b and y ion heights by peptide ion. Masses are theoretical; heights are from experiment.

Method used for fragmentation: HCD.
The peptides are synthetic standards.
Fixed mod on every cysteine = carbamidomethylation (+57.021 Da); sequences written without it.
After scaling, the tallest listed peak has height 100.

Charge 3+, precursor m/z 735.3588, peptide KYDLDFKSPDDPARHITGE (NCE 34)
* m/z 148.060; I 28; ann y1
* m/z 205.082; I 14; ann y2
* m/z 292.166; I 9; ann b2
* m/z 306.130; I 16; ann y3
* m/z 407.193; I 12; ann b3
* m/z 440.735; I 21; ann y8²⁺
* m/z 498.249; I 7; ann y9²⁺
* m/z 499.253; I 3; ann b8²⁺
* m/z 520.277; I 7; ann b4
* m/z 547.779; I 2; ann b9²⁺
* m/z 556.273; I 7; ann y5
* m/z 604.289; I 12; ann y11²⁺
* m/z 605.293; I 3; ann b10²⁺
* m/z 635.304; I 16; ann b5
* m/z 647.805; I 5; ann y12²⁺
* m/z 662.806; I 5; ann b11²⁺
* m/z 711.852; I 3; ann y13²⁺
* m/z 712.374; I 9; ann y6
* m/z 782.372; I 9; ann b6
* m/z 783.411; I 10; ann y7
* m/z 785.386; I 5; ann y14²⁺
* m/z 842.900; I 2; ann y15²⁺
* m/z 880.464; I 100; ann y8
* m/z 893.431; I 7; ann b15²⁺
* m/z 910.467; I 10; ann b7
* m/z 956.955; I 3; ann y17²⁺
* m/z 995.490; I 16; ann y9
* m/z 997.499; I 5; ann b8
* m/z 1038.487; I 5; ann y18²⁺
* m/z 1110.517; I 9; ann y10
* m/z 1207.570; I 22; ann y11
* m/z 1209.579; I 3; ann b10
* m/z 1294.602; I 14; ann y12
* m/z 1422.697; I 3; ann y13

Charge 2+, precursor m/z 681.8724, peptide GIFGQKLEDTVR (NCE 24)
* m/z 171.113; I 3; ann b2
* m/z 175.119; I 10; ann y1
* m/z 318.181; I 6; ann b3
* m/z 375.235; I 34; ann y3
* m/z 490.262; I 9; ann y4
* m/z 494.775; I 4; ann y8²⁺
* m/z 503.261; I 8; ann b5
* m/z 523.285; I 22; ann y9²⁺
* m/z 596.820; I 100; ann y10²⁺
* m/z 619.305; I 15; ann y5
* m/z 631.356; I 5; ann b6
* m/z 732.389; I 35; ann y6
* m/z 744.440; I 9; ann b7
* m/z 860.484; I 21; ann y7
* m/z 873.483; I 8; ann b8
* m/z 988.510; I 29; ann b9
* m/z 1045.564; I 20; ann y9
* m/z 1089.557; I 1; ann b10
* m/z 1188.626; I 4; ann b11
* m/z 1192.632; I 6; ann y10

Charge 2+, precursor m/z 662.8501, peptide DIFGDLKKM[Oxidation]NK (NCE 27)
* m/z 229.118; I 29; ann b2
* m/z 261.156; I 8; ann y2
* m/z 376.187; I 8; ann b3
* m/z 408.191; I 8; ann y3
* m/z 475.260; I 17; ann y8²⁺
* m/z 536.286; I 12; ann y4
* m/z 548.235; I 12; ann b5
* m/z 548.795; I 100; ann y9²⁺
* m/z 589.797; I 4; ann b10²⁺
* m/z 605.337; I 21; ann y10²⁺
* m/z 661.319; I 4; ann b6
* m/z 664.381; I 12; ann y5
* m/z 777.465; I 17; ann y6
* m/z 892.492; I 8; ann y7
* m/z 917.509; I 8; ann b8
* m/z 949.514; I 38; ann y8
* m/z 1096.582; I 33; ann y9

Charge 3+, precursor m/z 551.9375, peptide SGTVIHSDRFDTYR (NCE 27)
* m/z 145.061; I 5; ann b2
* m/z 175.119; I 2; ann y1
* m/z 246.108; I 16; ann b3
* m/z 345.177; I 12; ann b4
* m/z 429.217; I 6; ann y6²⁺
* m/z 439.230; I 7; ann y3
* m/z 458.261; I 3; ann b5
* m/z 477.244; I 1; ann b9²⁺
* m/z 486.730; I 3; ann y7²⁺
* m/z 530.246; I 28; ann y8²⁺
* m/z 595.320; I 4; ann b6
* m/z 598.776; I 90; ann y9²⁺
* m/z 608.291; I 4; ann b11²⁺
* m/z 655.318; I 100; ann y10²⁺
* m/z 701.325; I 2; ann y5
* m/z 704.852; I 38; ann y11²⁺
* m/z 755.376; I 17; ann y12²⁺
* m/z 783.887; I 7; ann y13²⁺
* m/z 797.379; I 1; ann b8

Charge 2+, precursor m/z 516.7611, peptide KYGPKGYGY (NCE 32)
* m/z 182.081; I 40; ann y1
* m/z 239.103; I 32; ann y2
* m/z 292.166; I 10; ann b2
* m/z 349.187; I 6; ann b3
* m/z 402.166; I 3; ann y3
* m/z 446.240; I 18; ann b4
* m/z 574.335; I 11; ann b5
* m/z 587.282; I 12; ann y5
* m/z 631.356; I 6; ann b6
* m/z 684.335; I 28; ann y6
* m/z 741.357; I 100; ann y7
* m/z 794.420; I 14; ann b7
* m/z 851.441; I 14; ann b8
* m/z 904.420; I 72; ann y8

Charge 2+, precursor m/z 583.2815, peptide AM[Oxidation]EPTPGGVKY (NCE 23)
* m/z 182.081; I 5; ann y1
* m/z 219.080; I 77; ann b2
* m/z 310.176; I 34; ann y2
* m/z 348.122; I 77; ann b3
* m/z 409.245; I 2; ann y3
* m/z 409.724; I 4; ann y8²⁺
* m/z 445.175; I 1; ann b4
* m/z 466.266; I 2; ann y4
* m/z 474.245; I 3; ann y9²⁺
* m/z 492.745; I 3; ann b10²⁺
* m/z 523.287; I 3; ann y5
* m/z 546.223; I 16; ann b5
* m/z 547.763; I 18; ann y10²⁺
* m/z 620.340; I 43; ann y6
* m/z 700.297; I 1; ann b7
* m/z 721.388; I 4; ann y7
* m/z 757.319; I 2; ann b8
* m/z 818.441; I 100; ann y8
* m/z 856.387; I 23; ann b9
* m/z 947.483; I 64; ann y9
* m/z 984.482; I 1; ann b10

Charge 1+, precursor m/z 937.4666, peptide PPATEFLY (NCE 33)
* m/z 195.113; I 20; ann b2
* m/z 266.150; I 59; ann b3
* m/z 295.165; I 6; ann y2
* m/z 367.198; I 55; ann b4
* m/z 496.240; I 100; ann b5
* m/z 643.309; I 94; ann b6
* m/z 756.393; I 82; ann b7
* m/z 840.414; I 26; ann y7

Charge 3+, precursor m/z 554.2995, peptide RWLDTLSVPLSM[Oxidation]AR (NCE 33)
* m/z 175.119; I 3; ann y1
* m/z 246.156; I 2; ann y2
* m/z 336.677; I 6; ann b5²⁺
* m/z 345.684; I 67; ann y6²⁺
* m/z 393.191; I 2; ann y3
* m/z 436.735; I 4; ann b7²⁺
* m/z 456.272; I 4; ann b3
* m/z 480.223; I 27; ann y4
* m/z 571.299; I 20; ann b4
* m/z 593.308; I 19; ann y5
* m/z 672.346; I 35; ann b5
* m/z 690.360; I 100; ann y6
* m/z 708.371; I 2; ann b12²⁺
* m/z 785.430; I 11; ann b6
* m/z 789.429; I 2; ann y7
* m/z 872.462; I 33; ann b7
* m/z 876.461; I 5; ann y8
* m/z 971.531; I 16; ann b8

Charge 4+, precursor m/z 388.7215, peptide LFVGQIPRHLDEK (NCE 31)
* m/z 147.113; I 16; ann y1
* m/z 261.160; I 13; ann b2
* m/z 276.155; I 36; ann y2
* m/z 391.182; I 10; ann y3
* m/z 431.242; I 2; ann y11³⁺
* m/z 447.743; I 31; ann y7²⁺
* m/z 504.285; I 17; ann y8²⁺
* m/z 568.315; I 6; ann y9²⁺
* m/z 596.825; I 100; ann y10²⁺
* m/z 641.325; I 4; ann y5
* m/z 646.359; I 15; ann y11²⁺
* m/z 797.426; I 2; ann y6
* m/z 894.479; I 40; ann y7
* m/z 1007.563; I 6; ann y8

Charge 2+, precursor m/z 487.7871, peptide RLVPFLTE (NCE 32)
* m/z 148.060; I 47; ann y1
* m/z 233.660; I 5; ann b4²⁺
* m/z 249.108; I 67; ann y2
* m/z 270.192; I 4; ann b2
* m/z 369.261; I 45; ann b3
* m/z 414.261; I 6; ann b7²⁺
* m/z 466.314; I 3; ann b4
* m/z 606.313; I 3; ann y5
* m/z 613.382; I 100; ann b5
* m/z 726.466; I 80; ann b6
* m/z 827.514; I 13; ann b7

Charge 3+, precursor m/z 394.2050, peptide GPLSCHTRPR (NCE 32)
* m/z 155.081; I 31; ann b2
* m/z 175.119; I 11; ann y1
* m/z 265.164; I 1; ann y4²⁺
* m/z 272.172; I 19; ann y2
* m/z 333.693; I 7; ann y5²⁺
* m/z 413.709; I 13; ann y6²⁺
* m/z 428.273; I 2; ann y3
* m/z 457.225; I 87; ann y7²⁺
* m/z 513.767; I 100; ann y8²⁺
* m/z 529.320; I 5; ann y4
* m/z 562.293; I 3; ann y9²⁺
* m/z 666.379; I 3; ann y5

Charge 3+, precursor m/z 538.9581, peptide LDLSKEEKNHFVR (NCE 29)
* m/z 175.119; I 21; ann y1
* m/z 229.118; I 33; ann b2
* m/z 274.187; I 3; ann y2
* m/z 279.661; I 8; ann y4²⁺
* m/z 336.682; I 5; ann y5²⁺
* m/z 400.730; I 3; ann y6²⁺
* m/z 421.256; I 7; ann y3
* m/z 429.234; I 2; ann b4
* m/z 465.251; I 5; ann y7²⁺
* m/z 472.258; I 11; ann b8²⁺
* m/z 529.280; I 13; ann b9²⁺
* m/z 529.773; I 41; ann y8²⁺
* m/z 558.315; I 9; ann y4
* m/z 593.820; I 15; ann y9²⁺
* m/z 597.809; I 3; ann b10²⁺
* m/z 637.336; I 49; ann y10²⁺
* m/z 672.358; I 8; ann y5
* m/z 686.372; I 4; ann b6
* m/z 693.878; I 38; ann y11²⁺
* m/z 751.392; I 100; ann y12²⁺
* m/z 800.453; I 2; ann y6
* m/z 815.415; I 4; ann b7
* m/z 929.495; I 2; ann y7
* m/z 1058.538; I 5; ann y8

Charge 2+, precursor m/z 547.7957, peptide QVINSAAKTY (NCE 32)
* m/z 182.081; I 59; ann y1
* m/z 228.134; I 100; ann b2
* m/z 283.129; I 51; ann y2
* m/z 341.218; I 14; ann b3
* m/z 411.224; I 54; ann y3
* m/z 457.259; I 18; ann b9²⁺
* m/z 482.261; I 33; ann y4
* m/z 553.298; I 22; ann y5
* m/z 640.330; I 39; ann y6
* m/z 754.373; I 69; ann y7
* m/z 867.457; I 75; ann y8

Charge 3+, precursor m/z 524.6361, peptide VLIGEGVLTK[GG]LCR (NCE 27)
* m/z 175.119; I 5; ann y1
* m/z 213.160; I 43; ann b2
* m/z 326.244; I 2; ann b3
* m/z 335.150; I 11; ann y2
* m/z 345.689; I 2; ann y4²⁺
* m/z 396.213; I 6; ann y5²⁺
* m/z 448.234; I 14; ann y3
* m/z 452.755; I 7; ann y6²⁺
* m/z 502.289; I 2; ann y7²⁺
* m/z 530.800; I 8; ann y8²⁺
* m/z 569.329; I 7; ann b6
* m/z 595.322; I 8; ann y9²⁺
* m/z 623.832; I 47; ann y10²⁺
* m/z 668.398; I 3; ann b7
* m/z 680.374; I 100; ann y11²⁺
* m/z 690.372; I 13; ann y4
* m/z 736.916; I 16; ann y12²⁺
* m/z 791.419; I 27; ann y5
* m/z 904.503; I 30; ann y6
* m/z 1003.572; I 3; ann y7
* m/z 1060.593; I 6; ann y8
* m/z 1246.657; I 3; ann y10